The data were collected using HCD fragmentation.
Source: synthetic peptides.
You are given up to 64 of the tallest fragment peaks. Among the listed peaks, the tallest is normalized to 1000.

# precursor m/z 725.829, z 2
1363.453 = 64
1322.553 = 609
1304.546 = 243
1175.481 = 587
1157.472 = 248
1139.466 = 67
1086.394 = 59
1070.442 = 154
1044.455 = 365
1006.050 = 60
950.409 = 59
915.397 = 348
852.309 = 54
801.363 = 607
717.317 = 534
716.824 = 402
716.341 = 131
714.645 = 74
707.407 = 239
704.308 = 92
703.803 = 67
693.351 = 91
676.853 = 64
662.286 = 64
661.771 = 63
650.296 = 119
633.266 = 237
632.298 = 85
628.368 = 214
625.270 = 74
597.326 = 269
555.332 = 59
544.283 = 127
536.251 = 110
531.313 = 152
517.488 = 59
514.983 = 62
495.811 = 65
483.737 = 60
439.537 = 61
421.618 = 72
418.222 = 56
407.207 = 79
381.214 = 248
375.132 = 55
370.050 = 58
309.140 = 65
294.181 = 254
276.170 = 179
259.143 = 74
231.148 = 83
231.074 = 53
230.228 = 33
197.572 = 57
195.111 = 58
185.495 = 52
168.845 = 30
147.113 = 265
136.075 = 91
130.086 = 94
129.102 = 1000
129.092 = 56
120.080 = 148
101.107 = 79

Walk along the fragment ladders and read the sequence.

Precursor record: m/z 725.829 | charge 2+ | neutral mass 1449.643 Da.

y ladder from the C-terminus, baseline water + proton = 19.018:
y1 147.113: +128.095 = K
y2 294.181: +147.068 = F
y3 381.214: +87.033 = S
y4 544.283: +163.069 = Y
y5 704.308: +160.025 = C(+57.02)
y6 801.363: +97.055 = P
y7 915.397: +114.034 = N
y8 1044.455: +129.058 = E
y9 1175.481: +131.026 = M
y10 1322.553: +147.072 = F
Between the last y ion and the whole peptide (MH+): 128.10 = K

For the b series, read from the N-terminus and start from a proton (1.007):
b2 276.170: +275.163 = a gap that fits F + K (order open)
b3 407.207: +131.037 = M
b4 536.251: +129.044 = E
b5 650.296: +114.045 = N
b 1070.442: +420.146 = a gap (residues unknown)
b 1157.472: +87.030 = S
b 1304.546: +147.074 = F
MH+ minus water minus the last b ion: 128.09 = K

Peptide match KFMENPC(+57.02)YSFK; calc. mass 1449.642 Da.

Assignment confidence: 0.99
What each peak is:
mz,ion
101.107,a(1)
120.080,imm(F)
129.102,y(1)-18
130.086,y(1)-17
136.075,imm(Y)
147.113,y(1)
259.143,b(2)-17
276.170,b(2)
294.181,y(2)
375.132,internal-MEN
381.214,y(3)
407.207,b(3)
536.251,b(4)
544.283,y(4)
633.266,b(5)-17
650.296,b(5)
661.771,y(10)^2
704.308,y(5)
716.824,p-18^2
717.317,p-17^2
801.363,y(6)
915.397,y(7)
1044.455,y(8)
1070.442,b(8)
1139.466,b(9)-18
1157.472,b(9)
1175.481,y(9)
1304.546,b(10)
1322.553,y(10)